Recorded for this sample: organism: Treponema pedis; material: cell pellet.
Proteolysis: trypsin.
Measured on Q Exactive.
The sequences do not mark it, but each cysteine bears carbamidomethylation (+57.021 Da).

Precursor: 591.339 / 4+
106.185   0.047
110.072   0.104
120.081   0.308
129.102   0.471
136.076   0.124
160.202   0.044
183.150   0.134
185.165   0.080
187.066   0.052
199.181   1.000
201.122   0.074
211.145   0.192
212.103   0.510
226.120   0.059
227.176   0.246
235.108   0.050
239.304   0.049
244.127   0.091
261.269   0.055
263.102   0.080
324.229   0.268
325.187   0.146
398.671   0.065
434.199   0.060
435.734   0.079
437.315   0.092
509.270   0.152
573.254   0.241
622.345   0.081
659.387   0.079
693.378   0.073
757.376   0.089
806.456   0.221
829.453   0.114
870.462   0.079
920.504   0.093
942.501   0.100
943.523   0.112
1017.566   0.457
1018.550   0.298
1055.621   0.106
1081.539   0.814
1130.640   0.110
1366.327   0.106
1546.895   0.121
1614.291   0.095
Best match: LIDFDKPILIIPNLAIHM[+15.9949]NR - probable
Modified residues: oxidation on M18
Molecular formula: C109H180N28O28S
Intensity explained: 50%
Bonds covered: 7 of 19
Observed mass: 2361.327 Da
Order taken from the database: D3-P7, P12-N13, A15-I16, H17-R20
Identified fragments: a2 199.181, y9 1081.539, imm F 120.081, int. PIL 324.229, b2 227.176, y4 573.254, int. IPN 325.187, b7 829.453, y10-CH4SO 1130.640, b9 1055.621, imm H 110.072, y8-CH4SO 920.504, int. PILI 437.315, y6 757.376, y5-CH4SO 622.345, y7 870.462, y7++ 435.734, y6-CH4SO 693.378